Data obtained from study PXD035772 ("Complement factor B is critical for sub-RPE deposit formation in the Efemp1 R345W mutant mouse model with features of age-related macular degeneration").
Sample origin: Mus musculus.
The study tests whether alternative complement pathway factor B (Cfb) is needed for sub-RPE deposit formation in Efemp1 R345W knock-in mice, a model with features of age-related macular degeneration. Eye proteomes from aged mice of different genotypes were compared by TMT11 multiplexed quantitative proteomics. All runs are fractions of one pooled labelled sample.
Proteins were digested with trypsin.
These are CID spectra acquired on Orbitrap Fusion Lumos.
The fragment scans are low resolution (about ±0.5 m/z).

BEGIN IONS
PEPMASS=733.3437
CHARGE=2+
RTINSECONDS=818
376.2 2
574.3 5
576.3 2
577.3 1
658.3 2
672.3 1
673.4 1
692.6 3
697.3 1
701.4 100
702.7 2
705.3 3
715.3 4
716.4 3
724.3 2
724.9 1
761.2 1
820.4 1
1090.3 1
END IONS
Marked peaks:
y1+	376.2
y8++	574.3
y3+	576.3
y3+ M+1	577.3
y4+	705.3
b6+	761.2
b9+	1090.3
Possible peptides:
#1 [Acetyl]-M[Oxidation]EGNRDEAEK[TMT6plex], probability 90%
PTMs: acetylation on the N-terminus, oxidation on M1 and a TMT 6/10/11-plex tag on K10
Chemical formula: C55[13C]4H97N16[15N]O24S
Theoretical neutral mass: 1464.6718 Da
Intensity explained: 11%
Backbone bonds with an ion: 4 of 9
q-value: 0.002
Protein: DnaJ homolog subfamily B member 14 (Dnajb14, Q149L6)
Protein's organism: Mus musculus
Observed mass: 1464.673 Da
Order taken from the database: M1-E2, G3-D6, A8-E9